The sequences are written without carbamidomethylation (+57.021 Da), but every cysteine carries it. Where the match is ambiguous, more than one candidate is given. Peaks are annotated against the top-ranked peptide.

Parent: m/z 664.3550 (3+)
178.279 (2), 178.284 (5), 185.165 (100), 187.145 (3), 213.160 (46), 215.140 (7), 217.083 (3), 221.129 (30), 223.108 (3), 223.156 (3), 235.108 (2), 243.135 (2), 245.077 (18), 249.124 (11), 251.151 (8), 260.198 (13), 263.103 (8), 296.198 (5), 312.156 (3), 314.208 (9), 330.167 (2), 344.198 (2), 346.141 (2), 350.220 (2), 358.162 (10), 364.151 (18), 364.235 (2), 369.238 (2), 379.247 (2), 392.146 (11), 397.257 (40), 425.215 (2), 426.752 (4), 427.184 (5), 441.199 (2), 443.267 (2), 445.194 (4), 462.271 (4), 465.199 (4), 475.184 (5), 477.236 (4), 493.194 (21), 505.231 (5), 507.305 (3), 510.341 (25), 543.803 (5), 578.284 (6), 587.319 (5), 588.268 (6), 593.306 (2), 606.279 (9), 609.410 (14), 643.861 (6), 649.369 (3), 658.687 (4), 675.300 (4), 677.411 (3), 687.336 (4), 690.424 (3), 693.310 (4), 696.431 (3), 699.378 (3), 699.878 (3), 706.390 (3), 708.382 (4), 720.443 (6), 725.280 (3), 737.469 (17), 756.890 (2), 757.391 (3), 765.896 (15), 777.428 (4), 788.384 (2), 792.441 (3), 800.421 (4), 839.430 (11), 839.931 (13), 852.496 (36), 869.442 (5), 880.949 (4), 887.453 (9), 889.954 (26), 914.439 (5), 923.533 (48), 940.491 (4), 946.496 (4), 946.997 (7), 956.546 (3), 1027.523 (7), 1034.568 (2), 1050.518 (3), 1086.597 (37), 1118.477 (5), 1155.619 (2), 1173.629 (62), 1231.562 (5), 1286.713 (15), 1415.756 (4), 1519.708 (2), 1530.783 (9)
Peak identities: 185.165 a2, 187.145 int LT-CO, 213.160 b2, 215.140 int LT, 217.083 int DE-CO, 221.129 int TF-CO, 223.156 int IH-CO, 235.108 int YA, 243.135 int EL, 245.077 int DE, 249.124 int TF, 251.151 int IH, 260.198 y2, 263.103 int FD, 296.198 b3-H2O, 312.156 int ELS-H2O, 314.208 b3, 330.167 int ELS, 346.141 int TFD-H2O, 350.220 int VIH, 358.162 int DEL, 364.151 int TFD, 364.235 int IHI, 369.238 y6^2, 379.247 y3-H2O, 392.146 int FDE, 397.257 y3, 426.752 y7^2, 443.267 b4-H2O, 445.194 int DELS, 462.271 y8^2, 477.236 int LTFD, 493.194 int TFDE, 505.231 int FDEL, 510.341 y4, 543.803 y9^2, 587.319 y10^2, 609.410 y5, 643.861 y11^2, 658.687 prec-NH3^3, 687.336 b6-H2O, 699.378 y12-H2O^2, 699.878 y12-H2O^2+i, 708.382 y12^2, 720.443 y6-NH3, 737.469 y6, 756.890 y13-H2O^2, 757.391 y13-H2O^2+i, 765.896 y13^2, 800.421 b7-H2O, 839.430 y14^2, 839.931 y14^2+i, 852.496 y7, 880.949 y15-H2O^2, 887.453 b8-H2O, 889.954 y15^2, 923.533 y8, 946.496 y16^2, 946.997 y16^2+i, 1050.518 b9-H2O, 1086.597 y9, 1155.619 y10-H2O, 1173.629 y10, 1286.713 y11, 1415.756 y12, 1530.783 y13
Leading candidate: VLTFDELSYADQVIHIK
Match confidence: 0.99
Mods: none
Theoretical neutral mass: 1990.0411 Da
Precursor mass error: +1.0 ppm
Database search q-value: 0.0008
Measured neutral mass: 1990.043 Da
Order not fixed by the main ion series: I16-K17

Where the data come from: Conditions of this sample: organism: Bacillus subtilis; material: purified RNA polymerase complex; genotype: RNAP from helD and rpoE (delta) deletion strain; treatment: HelD added; extract: SEC-enriched crosslinked peptides; fraction: SEC fraction 7. The sample was digested using trypsin. The instrument used was Orbitrap Fusion Lumos.